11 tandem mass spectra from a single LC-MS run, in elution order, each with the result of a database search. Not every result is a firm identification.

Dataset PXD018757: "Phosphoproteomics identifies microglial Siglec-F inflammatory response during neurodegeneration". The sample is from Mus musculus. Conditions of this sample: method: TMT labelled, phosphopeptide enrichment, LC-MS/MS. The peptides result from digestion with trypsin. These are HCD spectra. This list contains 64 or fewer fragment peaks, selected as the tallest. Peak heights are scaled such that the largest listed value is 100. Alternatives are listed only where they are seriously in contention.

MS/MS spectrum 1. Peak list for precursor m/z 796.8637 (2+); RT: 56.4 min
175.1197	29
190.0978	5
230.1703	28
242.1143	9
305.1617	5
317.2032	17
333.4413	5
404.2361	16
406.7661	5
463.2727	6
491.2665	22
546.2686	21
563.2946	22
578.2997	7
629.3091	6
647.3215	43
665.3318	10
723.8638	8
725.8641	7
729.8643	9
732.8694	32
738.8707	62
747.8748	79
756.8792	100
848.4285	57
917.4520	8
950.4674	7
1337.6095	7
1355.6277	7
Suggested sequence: [+229.1629]-SSSSS[+79.9663]PTSPGSFR - fairly high, 85% / [+229.1629]-SSSSSPTS[+79.9663]PGSFR - very low, 10%
The peaks do not settle the modification site.
Molecular formula: C60[13C]4H103N17[15N]O27P
Cleavages seen: 7 of 12
Protein match: Serine/threonine-protein kinase DCLK2 (Dclk2, Q6PGN3)
Species: Mus musculus
Marked peaks (top candidate): 175.1197 [y_1], 563.2946 [y_5], 848.4285 [y_8], 317.2032 [b_1], 404.2361 [b_2], 491.2665 [b_3], 578.2997 [b_4], 305.1617 [y_2-NH3], 546.2686 [y_5-NH3], 917.4520 [y_9-H3PO4], 647.3215 [b_5-H3PO4], 463.2727 [a_3], 747.8748 [p-H3PO4++], 242.1143 [internal SPG], 230.1703 [intact tag]

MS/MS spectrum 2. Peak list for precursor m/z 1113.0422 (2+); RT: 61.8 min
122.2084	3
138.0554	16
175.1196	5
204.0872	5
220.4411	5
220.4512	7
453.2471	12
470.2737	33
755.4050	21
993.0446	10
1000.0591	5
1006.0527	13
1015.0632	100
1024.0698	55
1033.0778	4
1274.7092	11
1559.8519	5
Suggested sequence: [+229.1629]-AAS[+79.9663]LRGGVGAPGS[+79.9663]PSTPPTR - low, 55%
Marked peaks: 175.1196 [y_1], 470.2737 [y_4], 755.4050 [y_7], 453.2471 [y_4-NH3]

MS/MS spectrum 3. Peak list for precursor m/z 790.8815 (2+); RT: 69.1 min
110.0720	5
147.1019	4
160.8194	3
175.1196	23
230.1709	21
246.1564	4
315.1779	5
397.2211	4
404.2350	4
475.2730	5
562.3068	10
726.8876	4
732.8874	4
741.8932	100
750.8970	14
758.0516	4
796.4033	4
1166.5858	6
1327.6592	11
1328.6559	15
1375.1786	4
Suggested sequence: [+229.1629]-SSASFSTTAVS[+79.9663]AR - medium, 80% / [+229.1629]-SSASFSTT[+79.9663]AVSAR - very low, 10% / [+229.1629]-SSASFST[+79.9663]TAVSAR - very low, 5%
The peaks do not settle the modification site.
Protein match: Syntaxin-binding protein 1 (Stxbp1, O08599)
Species: Mus musculus
Marked peaks (top candidate): 175.1196 [y_1], 246.1564 [y_2], 404.2350 [b_2], 475.2730 [b_3], 562.3068 [b_4], 796.4033 [b_6], 315.1779 [y_3-H3PO4], 1166.5858 [y_12-H3PO4], 741.8932 [p-H3PO4++], 230.1709 [intact tag]

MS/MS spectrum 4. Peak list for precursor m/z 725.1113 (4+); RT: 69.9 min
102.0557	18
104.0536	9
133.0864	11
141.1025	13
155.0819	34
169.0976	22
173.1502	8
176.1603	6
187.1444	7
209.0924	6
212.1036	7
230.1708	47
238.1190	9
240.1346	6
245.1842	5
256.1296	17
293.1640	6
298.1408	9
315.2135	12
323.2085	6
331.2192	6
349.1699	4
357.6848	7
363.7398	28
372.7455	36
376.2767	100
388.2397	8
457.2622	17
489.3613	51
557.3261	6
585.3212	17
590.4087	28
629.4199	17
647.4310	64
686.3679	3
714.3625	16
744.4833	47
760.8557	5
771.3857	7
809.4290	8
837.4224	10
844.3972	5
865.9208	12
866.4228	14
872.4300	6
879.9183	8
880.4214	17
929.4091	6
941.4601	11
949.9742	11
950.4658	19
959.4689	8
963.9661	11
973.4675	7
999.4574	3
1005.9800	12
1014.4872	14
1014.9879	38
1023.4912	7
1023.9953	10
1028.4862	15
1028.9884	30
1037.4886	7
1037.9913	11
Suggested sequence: [+229.1629]-TGS[+79.9663]QEGTSMEGSRPAAPAEPGTLK[+229.1629] - high, 98%
Molecular formula: C112[13C]8H200N31[15N]2O45PS
Cleavages seen: 7 of 23
Protein match: Protein HID1 (Hid1, Q8R1F6)
Species: Mus musculus
Marked peaks: 376.2767 [y_1], 489.3613 [y_2], 245.1842 [y_2++], 590.4087 [y_3], 647.4310 [y_4], 744.4833 [y_5], 372.7455 [y_5++], 331.2192 [b_1], 388.2397 [b_2], 629.4199 [y_4-H2O], 315.2135 [y_4-H2O++], 363.7398 [y_5-H2O++], 457.2622 [b_3-H3PO4], 585.3212 [b_4-H3PO4], 714.3625 [b_5-H3PO4], 771.3857 [b_6-H3PO4], 872.4300 [b_7-H3PO4], 959.4689 [b_8-H3PO4], 844.3972 [b_15-H3PO4++], 879.9183 [b_16-H3PO4++], 963.9661 [b_18-H3PO4++], 1028.4862 [b_19-H3PO4++], 141.1025 [internal PA-CO], 155.0819 [internal PG], 169.0976 [internal PA], 238.1190 [internal PGT-H2O], 240.1346 [internal PAA], 256.1296 [internal PGT], 298.1408 [internal PAE], 102.0557 [Imm-E], 104.0536 [Imm-M], 230.1708 [intact tag], 1028.9884 [b_19-H3PO4++ isotope]

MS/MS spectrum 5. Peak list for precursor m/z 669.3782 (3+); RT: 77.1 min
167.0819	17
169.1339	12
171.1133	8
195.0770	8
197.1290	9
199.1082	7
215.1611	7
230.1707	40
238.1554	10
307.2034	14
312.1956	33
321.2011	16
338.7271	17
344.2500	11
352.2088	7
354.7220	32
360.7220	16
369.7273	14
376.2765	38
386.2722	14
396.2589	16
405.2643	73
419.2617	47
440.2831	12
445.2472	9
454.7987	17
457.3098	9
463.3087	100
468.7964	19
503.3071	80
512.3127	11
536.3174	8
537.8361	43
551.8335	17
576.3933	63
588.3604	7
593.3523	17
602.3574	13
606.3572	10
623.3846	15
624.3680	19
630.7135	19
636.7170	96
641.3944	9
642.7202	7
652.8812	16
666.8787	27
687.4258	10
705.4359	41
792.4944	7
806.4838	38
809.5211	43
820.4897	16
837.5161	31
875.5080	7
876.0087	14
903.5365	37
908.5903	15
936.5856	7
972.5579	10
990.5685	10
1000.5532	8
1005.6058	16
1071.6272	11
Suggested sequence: [+229.1629]-RAPSPVVS[+79.9663]PTELSK[+229.1629] - high, 99%
Molecular formula: C80[13C]8H151N20[15N]2O28P
Cleavages seen: 12 of 13
Protein match: SH3 and multiple ankyrin repeat domains protein 2 (Shank2, Q80Z38)
Species: Mus musculus
Marked peaks: 376.2765 [y_1], 463.3087 [y_2], 576.3933 [y_3], 705.4359 [y_4], 806.4838 [y_5], 903.5365 [y_6], 386.2722 [b_1], 457.3098 [b_2], 641.3944 [b_4], 321.2011 [b_4++], 369.7273 [b_5++], 837.5161 [b_6], 419.2617 [b_6++], 936.5856 [b_7], 468.7964 [b_7++], 687.4258 [y_4-H2O], 972.5579 [y_7-H3PO4], 1071.6272 [y_8-H3PO4], 536.3174 [y_8-H3PO4++], 440.2831 [b_2-NH3], 623.3846 [b_4-H2O], 624.3680 [b_4-NH3], 312.1956 [b_4-H2O++], 360.7220 [b_5-H2O++], 820.4897 [b_6-NH3], 1005.6058 [b_8-H3PO4], 503.3071 [b_8-H3PO4++], 551.8335 [b_9-H3PO4++], 602.3574 [b_10-H3PO4++], 666.8787 [b_11-H3PO4++], 809.5211 [a_6], 908.5903 [a_7], 636.7170 [p-H3PO4+++], 169.1339 [internal PV-CO], 171.1133 [internal PT-CO], 197.1290 [internal PV], 199.1082 [internal PT], 230.1707 [intact tag]

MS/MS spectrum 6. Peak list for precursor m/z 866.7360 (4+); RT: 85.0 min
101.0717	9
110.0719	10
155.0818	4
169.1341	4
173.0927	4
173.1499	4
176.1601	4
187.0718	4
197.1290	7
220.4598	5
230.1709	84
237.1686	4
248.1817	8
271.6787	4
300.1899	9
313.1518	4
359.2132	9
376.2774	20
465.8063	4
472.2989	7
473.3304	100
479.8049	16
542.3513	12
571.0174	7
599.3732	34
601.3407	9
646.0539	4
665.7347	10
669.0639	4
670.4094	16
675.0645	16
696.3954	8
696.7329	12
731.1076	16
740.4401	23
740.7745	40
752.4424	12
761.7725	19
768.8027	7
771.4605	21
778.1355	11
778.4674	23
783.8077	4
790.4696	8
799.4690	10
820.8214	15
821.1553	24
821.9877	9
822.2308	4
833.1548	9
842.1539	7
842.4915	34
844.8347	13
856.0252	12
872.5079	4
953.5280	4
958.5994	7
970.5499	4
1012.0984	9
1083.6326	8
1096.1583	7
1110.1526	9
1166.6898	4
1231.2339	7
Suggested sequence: [+229.1629]-ELEK[+229.1629]PM[+15.9949]QSK[+229.1629]PQSPVIQATAGS[+79.9663]PK[+229.1629] - high, 99%
Molecular formula: C138[13C]16H260N33[15N]4O47PS
Cleavages seen: 10 of 22
Protein match: Brefeldin A-inhibited guanine nucleotide-exchange protein 2 (Arfgef2, A2A5R2)
Species: Mus musculus
Marked peaks: 376.2774 [y_1], 473.3304 [y_2], 237.1686 [y_2++], 359.2132 [b_1], 472.2989 [b_2], 601.3407 [b_3], 958.5994 [b_4], 479.8049 [b_4++], 696.3954 [b_12+++], 761.7725 [b_14+++], 799.4690 [b_15+++], 842.1539 [b_16+++], 542.3513 [y_3-H3PO4], 271.6787 [y_3-H3PO4++], 599.3732 [y_4-H3PO4], 300.1899 [y_4-H3PO4++], 670.4094 [y_5-H3PO4], 771.4605 [y_6-H3PO4], 842.4915 [y_7-H3PO4], 970.5499 [y_8-H3PO4], 1083.6326 [y_9-H3PO4], 155.0818 [internal AT-H2O], 169.1341 [internal PV-CO], 173.0927 [internal AT], 197.1290 [internal PV], 313.1518 [internal PQS], 101.0717 [Imm-Q], 230.1709 [intact tag], 696.7329 [b_12+++ isotope]

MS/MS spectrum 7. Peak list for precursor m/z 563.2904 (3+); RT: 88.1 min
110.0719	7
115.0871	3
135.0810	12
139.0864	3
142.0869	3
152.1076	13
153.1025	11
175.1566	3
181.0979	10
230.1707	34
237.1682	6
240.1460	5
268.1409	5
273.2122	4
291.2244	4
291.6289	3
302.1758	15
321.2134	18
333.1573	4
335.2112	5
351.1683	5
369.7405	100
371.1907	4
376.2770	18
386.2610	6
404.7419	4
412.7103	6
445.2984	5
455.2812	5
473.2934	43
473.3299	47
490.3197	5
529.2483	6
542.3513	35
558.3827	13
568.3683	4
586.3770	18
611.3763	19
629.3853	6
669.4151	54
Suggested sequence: [+229.1629]-VGSLT[+79.9663]PPSS[+79.9663]PK[+229.1629] - fairly high, 95%
Molecular formula: C63[13C]8H122N14[15N]2O26P2
Cleavages seen: 6 of 10
Protein match: AP2-associated protein kinase 1 (Aak1, Q3UHJ0)
Species: Mus musculus
Marked peaks: 376.2770 [y_1], 473.3299 [y_2], 237.1682 [y_2++], 412.7103 [y_5++], 386.2610 [b_2], 473.2934 [b_3], 586.3770 [b_4], 542.3513 [y_3-H3PO4], 629.3853 [y_4-H3PO4], 455.2812 [b_3-H2O], 568.3683 [b_4-H2O], 669.4151 [b_5-H3PO4], 445.2984 [a_3], 558.3827 [a_4], 230.1707 [intact tag]

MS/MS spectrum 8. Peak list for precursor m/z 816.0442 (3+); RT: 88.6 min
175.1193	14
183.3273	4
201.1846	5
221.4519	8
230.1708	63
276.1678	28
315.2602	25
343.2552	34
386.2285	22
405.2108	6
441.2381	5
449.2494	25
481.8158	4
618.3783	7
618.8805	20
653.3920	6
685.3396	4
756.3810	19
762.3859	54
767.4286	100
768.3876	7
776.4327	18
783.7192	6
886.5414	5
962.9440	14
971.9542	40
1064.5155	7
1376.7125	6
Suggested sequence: [+229.1629]-LPSSSSEM[+15.9949]GSQDGS[+79.9663]PLRETR - fairly high, 90%
Molecular formula: C92[13C]4H162N28[15N]O41PS
Cleavages seen: 6 of 19
Protein match: Glutathione hydrolase 7 (Ggt7, Q99JP7)
Species: Mus musculus
Marked peaks: 175.1193 [y_1], 276.1678 [y_2], 405.2108 [y_3], 386.2285 [y_6++], 343.2552 [b_1], 1064.5155 [b_8], 449.2494 [y_8-H3PO4++], 315.2602 [a_1], 230.1708 [intact tag]

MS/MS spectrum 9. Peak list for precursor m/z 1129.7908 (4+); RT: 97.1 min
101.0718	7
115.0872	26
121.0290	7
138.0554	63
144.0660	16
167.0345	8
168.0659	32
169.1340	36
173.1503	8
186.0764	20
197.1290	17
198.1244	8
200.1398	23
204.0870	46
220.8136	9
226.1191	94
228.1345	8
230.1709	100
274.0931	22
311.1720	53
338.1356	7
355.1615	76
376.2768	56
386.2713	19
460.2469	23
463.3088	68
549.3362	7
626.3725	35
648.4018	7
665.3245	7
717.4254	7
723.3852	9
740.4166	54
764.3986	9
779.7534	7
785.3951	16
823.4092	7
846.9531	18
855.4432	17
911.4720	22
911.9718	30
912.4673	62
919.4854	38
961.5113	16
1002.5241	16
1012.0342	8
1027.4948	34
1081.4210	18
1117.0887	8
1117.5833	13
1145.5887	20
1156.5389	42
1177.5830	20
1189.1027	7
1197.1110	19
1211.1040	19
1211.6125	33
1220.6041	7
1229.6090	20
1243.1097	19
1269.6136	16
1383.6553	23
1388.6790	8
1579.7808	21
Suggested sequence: [+229.1629]-RYVS[+79.9663]SDGTEK[+229.1629]EEVTM[+15.9949]QGMPQEPVNIEDGDNYSK[+229.1629] - low, 50% / [+229.1629]-RYVSS[+79.9663]DGTEK[+229.1629]EEVTM[+15.9949]QGMPQEPVNIEDGDNYSK[+229.1629] - low, 40% / [+229.1629]-RYVS[+79.9663]SDGTEK[+229.1629]EEVTMQGM[+15.9949]PQEPVNIEDGDNYSK[+229.1629] - very low, 10%
The peaks do not settle the modification site.
Protein match: Ankyrin-2 (Ank2, Q8C8R3)
Species: Mus musculus
Marked peaks (top candidate): 376.2768 [y_1], 463.3088 [y_2], 626.3725 [y_3], 740.4166 [y_4], 855.4432 [y_5], 912.4673 [y_6], 1027.4948 [y_7], 1156.5389 [y_8], 1269.6136 [y_9], 1383.6553 [y_10], 1579.7808 [y_12], 386.2713 [b_1], 549.3362 [b_2], 648.4018 [b_3], 723.3852 [y_4-NH3], 717.4254 [b_4-H3PO4], 919.4854 [b_6-H3PO4], 460.2469 [b_6-H3PO4++], 846.9531 [b_11-H3PO4++], 911.4720 [b_12-H3PO4++], 1177.5830 [b_17-H3PO4++], 1243.1097 [b_18-H3PO4++], 311.1720 [internal PVN], 355.1615 [internal PQE], 665.3245 [internal PQEPVN], 101.0718 [Imm-Q], 230.1709 [intact tag], 911.9718 [b_12-H3PO4++ isotope]

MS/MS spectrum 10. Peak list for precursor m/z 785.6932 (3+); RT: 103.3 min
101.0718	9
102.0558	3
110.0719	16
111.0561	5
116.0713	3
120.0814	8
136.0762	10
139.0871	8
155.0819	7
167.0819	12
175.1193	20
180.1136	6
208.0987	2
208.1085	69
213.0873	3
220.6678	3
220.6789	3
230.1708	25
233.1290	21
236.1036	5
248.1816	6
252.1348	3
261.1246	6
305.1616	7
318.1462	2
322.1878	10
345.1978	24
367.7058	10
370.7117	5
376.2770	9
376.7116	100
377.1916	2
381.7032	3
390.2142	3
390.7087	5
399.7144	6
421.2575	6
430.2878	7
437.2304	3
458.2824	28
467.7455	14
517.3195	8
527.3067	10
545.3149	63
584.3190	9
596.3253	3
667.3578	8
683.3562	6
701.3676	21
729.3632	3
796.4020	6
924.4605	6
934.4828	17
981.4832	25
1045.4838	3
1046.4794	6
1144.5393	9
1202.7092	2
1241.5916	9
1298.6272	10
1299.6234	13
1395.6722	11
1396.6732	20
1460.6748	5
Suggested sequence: [+229.1629]-DLSSS[+79.9663]PPGPYGQEM[+15.9949]YVFR - medium, 75% / [+229.1629]-DLSS[+79.9663]SPPGPYGQEM[+15.9949]YVFR - very low, 20%
The peaks do not settle the modification site.
Protein match: 5'-AMP-activated protein kinase subunit beta-2 (Prkab2, Q6PAM0)
Species: Mus musculus
Marked peaks (top candidate): 175.1193 [y_1], 322.1878 [y_2], 421.2575 [y_3], 584.3190 [y_4], 1045.4838 [y_8], 345.1978 [b_1], 458.2824 [b_2], 545.3149 [b_3], 305.1616 [y_2-NH3], 667.3578 [y_5-CH4SO], 796.4020 [y_6-CH4SO], 924.4605 [y_7-CH4SO], 981.4832 [y_8-CH4SO], 1144.5393 [y_9-CH4SO], 1241.5916 [y_10-CH4SO], 1298.6272 [y_11-CH4SO], 1395.6722 [y_12-CH4SO], 527.3067 [b_3-H2O], 701.3676 [b_5-H3PO4], 430.2878 [a_2], 517.3195 [a_3], 252.1348 [internal PPG], 318.1462 [internal GPY], 101.0718 [Imm-Q], 102.0558 [Imm-E], 120.0814 [Imm-F], 136.0762 [Imm-Y], 230.1708 [intact tag], 1299.6234 [y_11-CH4SO isotope]

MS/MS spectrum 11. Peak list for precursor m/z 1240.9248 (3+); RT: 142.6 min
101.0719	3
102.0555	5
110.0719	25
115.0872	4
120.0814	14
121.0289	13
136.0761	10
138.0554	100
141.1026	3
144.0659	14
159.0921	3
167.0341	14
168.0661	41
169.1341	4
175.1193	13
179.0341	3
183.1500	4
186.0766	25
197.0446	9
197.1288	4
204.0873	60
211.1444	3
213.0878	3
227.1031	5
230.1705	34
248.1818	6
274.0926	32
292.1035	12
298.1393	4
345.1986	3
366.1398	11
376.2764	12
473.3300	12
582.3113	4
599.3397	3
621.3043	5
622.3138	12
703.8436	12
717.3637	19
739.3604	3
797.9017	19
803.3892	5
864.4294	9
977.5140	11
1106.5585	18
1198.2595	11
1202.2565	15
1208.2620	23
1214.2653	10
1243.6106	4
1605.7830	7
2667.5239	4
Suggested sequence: [+229.1629]-DSLGDFIEHYAQLGPSS[+79.9663]PEQLAAGAEEGGGPRR - medium, 75% / [+229.1629]-DSLGDFIEHYAQLGPS[+79.9663]SPEQLAAGAEEGGGPRR - very low, 10%
The peaks do not settle the modification site.
Protein match: Transcriptional regulator protein Pur-beta (Purb, O35295)
Species: Mus musculus
Marked peaks (top candidate): 175.1193 [y_1], 599.3397 [y_6], 797.9017 [y_16++], 345.1986 [b_1], 717.3637 [b_5], 864.4294 [b_6], 977.5140 [b_7], 1106.5585 [b_8], 1243.6106 [b_9], 622.3138 [b_9++], 703.8436 [b_10++], 739.3604 [b_11++], 1605.7830 [b_12], 803.3892 [b_12++], 582.3113 [y_6-NH3], 1208.2620 [p-H3PO4+++], 101.0719 [Imm-Q], 102.0555 [Imm-E], 110.0719 [Imm-H], 120.0814 [Imm-F], 136.0761 [Imm-Y], 230.1705 [intact tag]